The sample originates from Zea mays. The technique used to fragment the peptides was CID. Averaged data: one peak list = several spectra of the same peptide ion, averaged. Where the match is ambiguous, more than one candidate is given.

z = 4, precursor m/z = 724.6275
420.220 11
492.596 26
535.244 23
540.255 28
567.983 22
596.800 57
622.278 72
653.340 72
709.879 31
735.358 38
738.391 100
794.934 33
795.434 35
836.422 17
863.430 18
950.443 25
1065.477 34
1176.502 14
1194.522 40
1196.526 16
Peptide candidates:
* RGDSHLAVDQLLLGLLEDSQISDC(cam)LK (confident)
Modifications: carbamidomethylation on C24 | Share of listed intensity explained: 95% | Bonds covered: 14 of 25
Fragment matches: 420.220 y3 | 492.596 b14(3+) | 535.244 y4 | 540.255 b10(2+) | 567.983 b16(3+) | 596.800 b11(2+) | 622.278 y5 | 653.340 b12(2+) | 709.879 b13(2+) | 735.358 y6 | 738.391 b14(2+) | 794.934 b15(2+) | 795.434 b15(2+) iso1 | 836.422 b8 | 950.443 y8 | 1065.477 y9 | 1176.502 y10-H2O | 1194.522 y10